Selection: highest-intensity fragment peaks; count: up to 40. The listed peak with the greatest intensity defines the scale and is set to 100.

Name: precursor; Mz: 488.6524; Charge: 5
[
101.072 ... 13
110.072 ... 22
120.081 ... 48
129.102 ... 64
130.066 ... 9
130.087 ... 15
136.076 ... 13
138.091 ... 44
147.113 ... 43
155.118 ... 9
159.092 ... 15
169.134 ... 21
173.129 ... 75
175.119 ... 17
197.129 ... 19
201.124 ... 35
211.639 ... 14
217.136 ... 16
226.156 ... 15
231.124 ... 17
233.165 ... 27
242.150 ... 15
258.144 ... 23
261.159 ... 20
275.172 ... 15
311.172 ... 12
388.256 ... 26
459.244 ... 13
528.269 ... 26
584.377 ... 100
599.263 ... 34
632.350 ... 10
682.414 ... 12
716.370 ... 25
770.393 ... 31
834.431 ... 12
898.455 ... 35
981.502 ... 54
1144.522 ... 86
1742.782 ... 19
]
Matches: {"RYAHLEQMDPKEEDIPVLQK": "90%"}
Chemical formula: C107H171N29O34S; Calculated mass: 2438.2264 Da; Matched intensity: 58%; Species: Bacillus subtilis; Residues the ladder does not order: R1-H4, L5-E6, M8-D9, P10-D14, P16-V17
Fragment assignments:
y5: 584.377
b9: 1144.522
y1-H2O: 129.102
y2++: 138.091
y1: 147.113
b7: 898.455
b6: 770.393
y3: 388.256
b4: 528.269
y2-NH3: 258.144
H immonium: 110.072
int. PV-CO: 169.134
int. PV: 197.129
b14: 1742.782
y1-NH3: 130.087
int. PK: 226.156
y2: 275.172
int. LQ: 242.150
Q immonium: 101.072
Y immonium: 136.076

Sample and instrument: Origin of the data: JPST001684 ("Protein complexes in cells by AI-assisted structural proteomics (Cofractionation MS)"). The sample was obtained from Bacillus subtilis subsp. subtilis str. 168. Experimental condition: strain: 168. The proteins had been digested by trypsin. Instrument | Q Exactive.